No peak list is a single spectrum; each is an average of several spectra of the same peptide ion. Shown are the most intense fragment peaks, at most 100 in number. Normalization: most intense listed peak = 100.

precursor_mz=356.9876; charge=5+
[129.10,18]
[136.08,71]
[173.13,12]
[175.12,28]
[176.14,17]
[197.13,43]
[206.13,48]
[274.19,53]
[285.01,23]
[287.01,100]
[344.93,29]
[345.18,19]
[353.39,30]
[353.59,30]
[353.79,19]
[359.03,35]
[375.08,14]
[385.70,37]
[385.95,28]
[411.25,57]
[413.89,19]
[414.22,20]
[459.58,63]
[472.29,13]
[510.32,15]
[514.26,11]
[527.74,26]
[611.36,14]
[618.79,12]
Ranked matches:
* QLYHDREEVTVHVR [0.99]
Monoisotopic mass: 1779.9016 Da
Intensity explained: 56%
Cleavages seen: 7 of 13
From protein: Ribosomal RNA large subunit methyltransferase M (rlmM, P0ADR6)
Organism: Escherichia coli
Stretches of unproven order: Q1-Y3, D5-V9
Fragment matches: 136.08 Y immonium; 459.58 y11+++; 411.25 y3; 274.19 y2; 206.13 y3++; 353.39 parent-H2O^5; 353.59 parent-NH3^5; 175.12 y1; 527.74 b8-NH3++; 414.22 y10+++ isotope; 413.89 y10+++; 353.79 parent-NH3^5 isotope; 510.32 y4; 611.36 y5; 514.26 int REEV

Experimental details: Organism(s): Escherichia coli. Fragmentation by HCD.